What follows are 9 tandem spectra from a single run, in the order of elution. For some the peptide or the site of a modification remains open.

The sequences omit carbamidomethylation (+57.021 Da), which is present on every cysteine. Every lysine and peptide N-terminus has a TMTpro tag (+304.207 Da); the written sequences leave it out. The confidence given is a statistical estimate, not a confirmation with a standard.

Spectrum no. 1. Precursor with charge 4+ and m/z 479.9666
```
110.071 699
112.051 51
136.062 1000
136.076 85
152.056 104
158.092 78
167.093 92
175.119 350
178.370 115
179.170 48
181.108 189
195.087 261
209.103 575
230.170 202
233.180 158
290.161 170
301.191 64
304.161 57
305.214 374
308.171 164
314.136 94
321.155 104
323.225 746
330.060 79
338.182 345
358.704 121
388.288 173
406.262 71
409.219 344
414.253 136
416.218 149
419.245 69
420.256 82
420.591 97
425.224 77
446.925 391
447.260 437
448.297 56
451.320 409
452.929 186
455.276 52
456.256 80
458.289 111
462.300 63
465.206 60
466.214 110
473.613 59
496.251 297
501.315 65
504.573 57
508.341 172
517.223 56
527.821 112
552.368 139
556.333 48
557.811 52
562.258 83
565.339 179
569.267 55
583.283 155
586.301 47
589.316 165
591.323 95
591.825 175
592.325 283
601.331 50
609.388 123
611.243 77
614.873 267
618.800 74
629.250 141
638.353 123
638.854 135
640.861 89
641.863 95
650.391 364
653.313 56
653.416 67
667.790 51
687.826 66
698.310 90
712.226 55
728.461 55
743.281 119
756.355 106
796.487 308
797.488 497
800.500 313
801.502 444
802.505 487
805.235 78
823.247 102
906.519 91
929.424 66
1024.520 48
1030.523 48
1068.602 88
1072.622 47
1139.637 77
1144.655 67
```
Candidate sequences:
1. IGHHS(ph)TSDDSSAYR - low, 45%
2. IGHHSTS(ph)DDSSAYR - very low, 30%
3. IGHHST(ph)SDDSSAYR - very low, 10%
The fragments leave the site open.
Species: Mus musculus
Peak identities, taking the likeliest candidate:
  110.071 H immonium
  305.214 cleaved tag
  175.119 y1
  338.182 y2
  409.219 y3
  496.251 y4
  583.283 y5
  321.155 y2-NH3
  698.310 y6
  136.076 Y immonium
  158.092 y1-NH3
  618.800 b9-H3PO4^2
  667.790 b9^2

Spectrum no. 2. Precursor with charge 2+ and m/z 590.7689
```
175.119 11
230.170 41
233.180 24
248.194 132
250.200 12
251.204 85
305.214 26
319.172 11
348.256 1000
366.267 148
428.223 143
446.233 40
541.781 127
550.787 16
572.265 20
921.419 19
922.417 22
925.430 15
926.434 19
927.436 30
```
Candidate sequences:
1. GFGS(ph)EGSR - high, 85%
2. something unlisted - very low, 15%
Calculated mass: 1179.5246 Da; Species: Mus musculus; Order taken from the database: G1-E5, G6-S7
Peak identities:
  541.781 precursor-H3PO4^2
  305.214 cleaved tag
  319.172 y3
  175.119 y1

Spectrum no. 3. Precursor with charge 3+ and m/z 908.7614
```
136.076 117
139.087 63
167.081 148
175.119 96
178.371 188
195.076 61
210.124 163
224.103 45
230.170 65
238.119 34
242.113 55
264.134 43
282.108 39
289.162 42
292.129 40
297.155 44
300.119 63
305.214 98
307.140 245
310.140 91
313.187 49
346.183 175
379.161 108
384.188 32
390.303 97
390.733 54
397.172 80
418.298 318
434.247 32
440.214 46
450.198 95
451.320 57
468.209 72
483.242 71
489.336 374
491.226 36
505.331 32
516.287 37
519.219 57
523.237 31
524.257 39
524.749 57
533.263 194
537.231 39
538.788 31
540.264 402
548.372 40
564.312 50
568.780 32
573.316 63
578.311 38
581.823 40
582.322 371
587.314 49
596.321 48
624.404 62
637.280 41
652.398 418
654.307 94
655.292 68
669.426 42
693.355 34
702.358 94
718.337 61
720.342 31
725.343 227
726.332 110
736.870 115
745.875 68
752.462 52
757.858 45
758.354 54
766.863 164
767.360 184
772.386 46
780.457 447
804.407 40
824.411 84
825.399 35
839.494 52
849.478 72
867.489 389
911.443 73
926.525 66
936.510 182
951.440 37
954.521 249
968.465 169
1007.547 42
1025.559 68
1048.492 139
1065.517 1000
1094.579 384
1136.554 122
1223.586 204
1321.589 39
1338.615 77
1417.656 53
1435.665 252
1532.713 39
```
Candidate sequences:
1. IAYQSSAS(ph)PPDSAPGSVANGHGGGR - very high, 99%
Calculated mass: 2723.2625 Da; Species: Mus musculus; Order taken from the database: none
Peak identities:
  1065.517 y12
  780.457 b4
  652.398 b3
  540.264 y6
  867.489 b5
  1094.579 b8-H3PO4
  489.336 b2
  418.298 b1
  1435.665 y16
  954.521 b6
  725.343 y8
  1223.586 y14
  533.263 y12^2
  767.360 y17^2 M+1
  936.510 b6-H2O
  346.183 y4
  968.465 y11
  766.863 y17^2
  1048.492 y12-NH3
  1136.554 y13
  136.076 Y immonium
  379.161 YQS internal
  305.214 cleaved tag
  390.303 a1
  175.119 y1
  450.198 AYQS internal
  654.307 y7
  310.140 PPD internal
  824.411 y9
  397.172 PPDS internal
  1338.615 y15
  911.443 y10
  468.209 PPDSA internal
  849.478 b5-H2O
  483.242 y5
  1025.559 b7
  926.525 a6
  300.119 PDS internal
  624.404 a3
  718.337 y16^2
  524.749 y12-NH3^2
  242.113 PGS internal
  758.354 y17-NH3^2
  1417.656 y16-H2O
  752.462 a4
  839.494 a5
  224.103 PGS-H2O internal
  757.858 y17-H2O^2
  264.134 YQ-CO internal
  289.162 y3
  1007.547 b7-H2O
  637.280 y7-NH3
  292.129 YQ internal
  1321.589 y15-NH3
  1532.713 y17
  282.108 PDS-H2O internal
  524.257 y12-H2O^2
  951.440 y11-NH3
  568.780 y13^2
  523.237 y6-NH3

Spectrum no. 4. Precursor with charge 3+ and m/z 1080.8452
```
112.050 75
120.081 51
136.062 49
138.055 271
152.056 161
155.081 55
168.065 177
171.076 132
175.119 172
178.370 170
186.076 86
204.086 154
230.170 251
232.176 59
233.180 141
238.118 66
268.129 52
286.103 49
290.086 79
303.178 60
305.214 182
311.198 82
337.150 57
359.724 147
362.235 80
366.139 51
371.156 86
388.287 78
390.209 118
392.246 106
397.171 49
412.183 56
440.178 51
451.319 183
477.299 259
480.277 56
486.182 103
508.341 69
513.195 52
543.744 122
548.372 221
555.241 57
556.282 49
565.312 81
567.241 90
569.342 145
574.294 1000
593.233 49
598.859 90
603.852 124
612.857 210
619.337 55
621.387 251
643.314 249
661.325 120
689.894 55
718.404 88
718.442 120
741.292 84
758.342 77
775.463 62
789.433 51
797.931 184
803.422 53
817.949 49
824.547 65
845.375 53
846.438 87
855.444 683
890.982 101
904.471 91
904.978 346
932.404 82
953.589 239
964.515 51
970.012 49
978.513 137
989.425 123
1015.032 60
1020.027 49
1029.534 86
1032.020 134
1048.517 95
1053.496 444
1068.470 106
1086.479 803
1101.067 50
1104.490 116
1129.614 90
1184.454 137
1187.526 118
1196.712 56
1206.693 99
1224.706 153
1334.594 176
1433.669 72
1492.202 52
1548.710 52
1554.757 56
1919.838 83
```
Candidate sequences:
1. SKEPSSPGTDDVFTPGSSDS(ph)PSSQR - very high, 98%
Calculated mass: 3239.5117 Da; Species: Mus musculus; Order taken from the database: P4-S5, P7-G8, T9-D10, P15-D19, P21-S22
Peak identities:
  574.294 y5
  1086.479 y11-H3PO4
  855.444 b11^2
  904.978 b12^2
  477.299 b3^2
  643.314 y6-H3PO4
  953.589 b3
  612.857 b6^2
  797.931 b10^2
  305.214 cleaved tag
  1334.594 y13-H3PO4
  175.119 y1
  1224.706 b6
  569.342 b5^2
  978.513 b13^2
  1184.454 y11
  603.852 b6-H2O^2
  989.425 y10-H3PO4
  543.744 y11-H3PO4^2
  1187.526 y12-H3PO4
  390.209 y3
  392.246 b1
  486.182 PGTDD internal
  1206.693 b6-H2O
  846.438 b11-H2O^2
  371.156 PGTD internal
  741.292 y6
  932.404 y9-H3PO4
  758.342 y7-H3PO4
  1433.669 y14-H3PO4
  824.547 b2
  303.178 y2
  1196.712 a6
  689.894 b8^2
  155.081 PG internal
  845.375 y8-H3PO4
  120.081 F immonium
  556.282 y5-H2O
  1020.027 b14-H2O^2

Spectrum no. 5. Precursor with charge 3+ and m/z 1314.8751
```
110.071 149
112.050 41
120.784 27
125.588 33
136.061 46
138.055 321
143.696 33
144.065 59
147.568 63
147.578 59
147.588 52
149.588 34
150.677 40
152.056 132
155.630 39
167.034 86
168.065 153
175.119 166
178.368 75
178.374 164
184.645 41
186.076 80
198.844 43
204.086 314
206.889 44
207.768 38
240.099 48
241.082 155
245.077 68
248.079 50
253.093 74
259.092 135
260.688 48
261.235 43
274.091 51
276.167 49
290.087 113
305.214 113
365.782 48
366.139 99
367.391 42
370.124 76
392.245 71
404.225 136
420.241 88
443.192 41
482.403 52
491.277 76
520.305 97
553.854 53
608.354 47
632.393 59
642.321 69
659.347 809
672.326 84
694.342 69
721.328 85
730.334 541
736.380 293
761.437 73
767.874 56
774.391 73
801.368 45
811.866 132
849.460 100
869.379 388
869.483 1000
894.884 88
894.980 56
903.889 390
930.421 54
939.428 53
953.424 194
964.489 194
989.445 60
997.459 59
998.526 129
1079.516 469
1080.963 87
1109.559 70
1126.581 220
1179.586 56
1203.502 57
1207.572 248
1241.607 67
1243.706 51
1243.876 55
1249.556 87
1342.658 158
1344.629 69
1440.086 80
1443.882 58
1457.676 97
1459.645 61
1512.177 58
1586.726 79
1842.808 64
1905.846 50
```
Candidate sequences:
1. SQSELDDQHDYDS(ph)VAS(ph)DEDTDQEPLPSAGATR - very high, 99%
Calculated mass: 3941.5962 Da; Species: Mus musculus; Order taken from the database: S3-E4, S13-D17, P24-L25, P26-A28, G29-A30
Peak identities:
  869.483 y9
  659.347 y7
  730.334 b10^2
  1079.516 b7
  903.889 b13-H3PO4^2
  869.379 b12^2
  736.380 b4
  1207.572 b8
  1126.581 y11
  953.424 b14-H3PO4^2
  964.489 b6
  175.119 y1
  1342.658 y13
  110.071 H immonium
  404.225 y4
  811.866 b11^2
  998.526 y10
  305.214 cleaved tag
  849.460 b5
  520.305 b2
  1457.676 y14
  721.328 b10-H2O^2
  1586.726 y15
  253.093 HD internal
  392.245 b1
  1109.559 y11-NH3
  1344.629 b9
  642.321 y7-NH3
  245.077 DE internal
  1241.607 y12
  1179.586 a8
  1905.846 b14-H3PO4
  276.167 y2

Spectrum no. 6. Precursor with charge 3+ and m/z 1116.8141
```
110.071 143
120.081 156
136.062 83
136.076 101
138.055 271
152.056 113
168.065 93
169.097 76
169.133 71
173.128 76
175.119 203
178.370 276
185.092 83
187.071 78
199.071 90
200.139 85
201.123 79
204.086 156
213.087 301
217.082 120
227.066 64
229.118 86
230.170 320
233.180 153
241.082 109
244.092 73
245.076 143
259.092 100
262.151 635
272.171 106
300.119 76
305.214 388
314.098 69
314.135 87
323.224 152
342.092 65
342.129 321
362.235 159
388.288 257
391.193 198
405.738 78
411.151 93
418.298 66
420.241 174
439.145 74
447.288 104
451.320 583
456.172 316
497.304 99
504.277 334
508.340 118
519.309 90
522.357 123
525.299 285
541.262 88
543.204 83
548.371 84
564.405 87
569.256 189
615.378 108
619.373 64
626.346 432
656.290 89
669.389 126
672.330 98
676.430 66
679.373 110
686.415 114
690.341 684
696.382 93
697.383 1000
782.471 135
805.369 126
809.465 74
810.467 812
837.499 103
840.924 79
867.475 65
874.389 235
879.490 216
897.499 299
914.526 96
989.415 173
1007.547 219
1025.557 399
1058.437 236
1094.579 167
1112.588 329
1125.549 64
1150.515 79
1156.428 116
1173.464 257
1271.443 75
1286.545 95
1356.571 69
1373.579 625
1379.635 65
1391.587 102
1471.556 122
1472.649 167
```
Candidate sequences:
1. GYTALSQSPDENLVSLDS(ph)DS(ph)DGELESR - very high, 98%
Calculated mass: 3347.4292 Da; Species: Mus musculus; Order taken from the database: P9-S20, G22-E23
Peak identities:
  697.383 b4
  810.467 b5
  690.341 y6
  262.151 y2
  626.346 b3
  1025.557 b7
  305.214 cleaved tag
  504.277 y4
  1112.588 b8
  342.129 PDE internal
  456.172 PDEN internal
  213.087 PD internal
  897.499 b6
  525.299 b2
  874.389 y8-H3PO4
  1007.547 b7-H2O
  879.490 b6-H2O
  175.119 y1
  391.193 y3
  569.256 PDENL internal
  989.415 y9-H3PO4
  1094.579 b8-H2O
  362.235 b1
  245.076 DE internal
  782.471 a5
  669.389 a4
  805.369 y7
  1471.556 y13-H3PO4
  217.082 ES internal
  679.373 b4-H2O
  136.076 Y immonium
  497.304 a2
  672.330 y6-H2O
  199.071 ES-H2O internal
  229.118 LD internal
  185.092 SP internal
  201.123 LS internal
  187.071 GE internal
  173.128 LS-CO internal
  300.119 SPD internal
  1271.443 y11-H3PO4
  244.092 EN internal
  227.066 DE-H2O internal

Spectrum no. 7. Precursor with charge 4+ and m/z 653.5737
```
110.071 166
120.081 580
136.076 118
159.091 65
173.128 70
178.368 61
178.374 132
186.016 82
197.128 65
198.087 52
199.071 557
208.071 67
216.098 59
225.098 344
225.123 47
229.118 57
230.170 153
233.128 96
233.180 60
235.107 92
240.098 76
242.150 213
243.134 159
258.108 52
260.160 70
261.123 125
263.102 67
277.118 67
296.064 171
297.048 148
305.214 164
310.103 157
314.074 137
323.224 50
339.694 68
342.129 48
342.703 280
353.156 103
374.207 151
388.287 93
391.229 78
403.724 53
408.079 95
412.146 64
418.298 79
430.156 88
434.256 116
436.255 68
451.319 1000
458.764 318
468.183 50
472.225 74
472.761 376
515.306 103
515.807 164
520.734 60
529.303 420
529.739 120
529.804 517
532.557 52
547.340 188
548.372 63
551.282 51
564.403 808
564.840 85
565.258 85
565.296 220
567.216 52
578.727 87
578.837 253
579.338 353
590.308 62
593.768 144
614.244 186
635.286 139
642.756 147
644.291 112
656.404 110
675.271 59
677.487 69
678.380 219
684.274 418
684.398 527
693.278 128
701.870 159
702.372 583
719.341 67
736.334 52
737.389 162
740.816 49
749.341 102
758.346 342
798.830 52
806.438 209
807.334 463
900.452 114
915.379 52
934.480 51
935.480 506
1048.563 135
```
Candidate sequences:
1. TS(ph)DSHEDAGTLDFSSLLK - very low, 35%
2. T(ph)SDSHEDAGTLDFSSLLK - very low, 35%
3. TSDS(ph)HEDAGTLDFSSLLK - very low, 25%
The fragments leave the site open.
Species: Mus musculus
Peak identities, taking the likeliest candidate:
  451.319 y1
  564.403 y2
  120.081 F immonium
  807.334 b12^2
  684.274 b10-H2O^2
  758.346 b12-H3PO4^2
  614.244 b8^2
  110.071 H immonium
  305.214 cleaved tag
  642.756 b9^2
  593.768 b9-H3PO4^2
  693.278 b10^2
  529.739 b7-H3PO4^2
  644.291 b10-H3PO4^2
  578.727 b7^2
  565.258 b8-H3PO4^2
  472.225 b6-H3PO4^2
  677.487 y3
  590.308 b3-H3PO4
  915.379 b14-H2O^2
  740.816 b11-H2O^2

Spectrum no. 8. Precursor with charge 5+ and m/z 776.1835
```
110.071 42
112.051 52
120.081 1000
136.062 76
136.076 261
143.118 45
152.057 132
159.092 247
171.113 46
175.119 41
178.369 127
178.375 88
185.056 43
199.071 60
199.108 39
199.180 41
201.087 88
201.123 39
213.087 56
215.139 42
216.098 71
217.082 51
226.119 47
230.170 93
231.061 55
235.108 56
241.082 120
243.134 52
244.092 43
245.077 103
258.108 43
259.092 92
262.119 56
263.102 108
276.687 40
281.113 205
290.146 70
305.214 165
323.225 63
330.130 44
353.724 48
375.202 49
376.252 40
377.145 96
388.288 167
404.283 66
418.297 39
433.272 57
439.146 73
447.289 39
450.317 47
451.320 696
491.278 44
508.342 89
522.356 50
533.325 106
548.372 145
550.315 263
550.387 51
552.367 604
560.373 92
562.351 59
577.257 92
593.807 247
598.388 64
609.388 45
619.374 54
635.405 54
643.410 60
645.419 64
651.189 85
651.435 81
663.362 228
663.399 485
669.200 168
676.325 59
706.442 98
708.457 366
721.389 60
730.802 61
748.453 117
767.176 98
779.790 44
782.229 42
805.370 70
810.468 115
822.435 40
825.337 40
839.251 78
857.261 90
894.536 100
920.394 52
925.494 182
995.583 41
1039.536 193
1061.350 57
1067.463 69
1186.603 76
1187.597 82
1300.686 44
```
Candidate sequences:
1. SGTIFDNFLITNDEAYAEEFGNETWGVTK - high, 90%
Calculated mass: 3875.9027 Da; Species: Mus musculus; Order taken from the database: S1-T3, L9-E23
Peak identities:
  120.081 F immonium
  451.320 y1
  552.367 y2
  663.399 b4
  708.457 y4
  550.315 b3
  136.076 Y immonium
  159.092 W immonium
  1039.536 b7
  925.494 b6
  305.214 cleaved tag
  241.082 EE-H2O internal
  810.468 b5
  263.102 FD internal
  245.077 DE internal
  894.536 y5
  377.145 FDN internal
  259.092 EE internal
  201.087 EA internal
  1187.597 b8 M+1
  651.435 y3
  1186.603 b8
  216.098 TN internal
  235.108 AY internal
  262.119 NF internal
  635.405 a4
  217.082 DE-CO internal
  375.202 NFL internal
  330.130 AEE internal
  244.092 NE internal
  215.139 TI internal
  995.583 y6
  276.687 y2^2
  201.123 VT internal

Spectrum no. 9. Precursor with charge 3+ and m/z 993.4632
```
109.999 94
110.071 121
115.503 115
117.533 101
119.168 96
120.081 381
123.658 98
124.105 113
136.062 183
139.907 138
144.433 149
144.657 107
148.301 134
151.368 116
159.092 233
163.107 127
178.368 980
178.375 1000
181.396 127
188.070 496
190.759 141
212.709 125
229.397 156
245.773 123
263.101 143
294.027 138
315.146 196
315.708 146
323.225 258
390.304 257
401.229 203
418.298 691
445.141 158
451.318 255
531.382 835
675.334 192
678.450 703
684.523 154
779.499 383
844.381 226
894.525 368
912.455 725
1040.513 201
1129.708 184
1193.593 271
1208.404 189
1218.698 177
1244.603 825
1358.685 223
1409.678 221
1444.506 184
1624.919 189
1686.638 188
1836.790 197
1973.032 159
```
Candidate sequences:
1. LLFTDDS(ph)DSENLPFRPEGLDQW - moderate, 75%
2. LLFTDDSDS(ph)ENLPFRPEGLDQW - very low, 15%
The fragments leave the site open.
Species: Mus musculus
Peak identities, taking the likeliest candidate:
  531.382 b2
  1244.603 y10
  678.450 b3
  418.298 b1
  779.499 b4
  120.081 F immonium
  894.525 b5
  1193.593 b8-H3PO4
  390.304 a1
  159.092 W immonium
  844.381 y7
  1409.678 b10-H3PO4
  401.229 PFR internal
  315.146 y2-H2O

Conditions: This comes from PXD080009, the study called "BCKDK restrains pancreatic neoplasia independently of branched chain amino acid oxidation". The sample was taken from Mus musculus. Pancreas ground under liquid nitrogen, lysed with SDC, S-trap tryptic digestion, TMTpro 16-plex labelling, Fe-NTA phosphopeptide enrichment, nanoLC Orbitrap Fusion Lumos with FAIMS, DDA hrMS2. Conditions of this sample: material: pancreas tissue; extract: phosphopeptide enrichment (Fe-NTA). The proteins underwent trypsin digestion. Which instrument and fragmentation? Orbitrap Fusion Lumos and HCD.